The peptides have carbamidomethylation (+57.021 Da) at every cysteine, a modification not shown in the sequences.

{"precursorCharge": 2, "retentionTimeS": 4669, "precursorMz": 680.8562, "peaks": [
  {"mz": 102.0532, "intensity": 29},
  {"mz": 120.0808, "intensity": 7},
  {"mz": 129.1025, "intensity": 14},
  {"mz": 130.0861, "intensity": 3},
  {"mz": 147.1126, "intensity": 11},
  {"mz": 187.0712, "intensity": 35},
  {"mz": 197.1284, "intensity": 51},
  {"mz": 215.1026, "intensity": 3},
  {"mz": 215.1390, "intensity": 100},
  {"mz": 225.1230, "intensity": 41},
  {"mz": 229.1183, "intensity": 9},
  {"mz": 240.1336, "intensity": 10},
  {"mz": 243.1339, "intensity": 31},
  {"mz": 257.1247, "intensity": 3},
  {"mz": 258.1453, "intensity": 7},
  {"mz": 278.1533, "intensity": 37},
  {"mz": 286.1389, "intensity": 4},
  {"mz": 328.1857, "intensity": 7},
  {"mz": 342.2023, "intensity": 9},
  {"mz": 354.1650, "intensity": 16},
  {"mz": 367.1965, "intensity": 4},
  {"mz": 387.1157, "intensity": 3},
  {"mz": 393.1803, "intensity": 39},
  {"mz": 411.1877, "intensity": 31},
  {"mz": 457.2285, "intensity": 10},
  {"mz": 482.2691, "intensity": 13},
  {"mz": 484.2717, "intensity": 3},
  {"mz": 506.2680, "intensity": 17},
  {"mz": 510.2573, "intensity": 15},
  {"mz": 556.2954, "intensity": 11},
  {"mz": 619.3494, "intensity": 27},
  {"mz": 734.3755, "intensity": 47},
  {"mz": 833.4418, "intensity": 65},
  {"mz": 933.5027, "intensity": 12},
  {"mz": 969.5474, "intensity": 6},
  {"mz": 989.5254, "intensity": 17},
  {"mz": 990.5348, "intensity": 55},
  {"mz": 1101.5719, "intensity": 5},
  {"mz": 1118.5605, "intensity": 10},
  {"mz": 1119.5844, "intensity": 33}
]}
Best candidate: ELEGVVDLIDMK
P(correct): 99%
Mods: none; Chemical formula: C59H101N13O21S; Explained intensity: 73%; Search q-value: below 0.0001; From protein: Elongation factor G, mitochondrial (MEF1, A0A8S9A0X7); Location: 271-282; Order taken from the database: E1-L2, G4-V5
Fragment matches: 102.0532: a1, 129.1025: y1-H2O, 130.0861: y1-NH3, 147.1126: y1, 187.0712: int EG, 215.1026: int VD, 215.1390: a2, 225.1230: b2-H2O, 229.1183: int DL, 243.1339: b2, 278.1533: y2, 286.1389: int EGV, 328.1857: int VDL, 342.2023: int DLI, 354.1650: b3-H2O, 393.1803: y3, 411.1877: b4-H2O, 457.2285: int DLID, 506.2680: y4, 510.2573: b5-H2O, 619.3494: y5, 734.3755: y6, 833.4418: y7, 989.5254: y9

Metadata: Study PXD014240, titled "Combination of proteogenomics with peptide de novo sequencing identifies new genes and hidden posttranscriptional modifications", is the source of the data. Source organism: Sordaria macrospora. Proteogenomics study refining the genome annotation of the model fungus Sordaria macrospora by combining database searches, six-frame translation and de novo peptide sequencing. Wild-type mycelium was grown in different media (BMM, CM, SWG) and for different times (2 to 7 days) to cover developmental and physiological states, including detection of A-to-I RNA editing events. Sample conditions: strain: R19027 (wild type); genotype: wild type; genome: PRJNA391581; material: mycelium; time: 7 days; medium: BMM liquid medium; method: trypsin digestion, pH 8. The proteins had been digested by trypsin.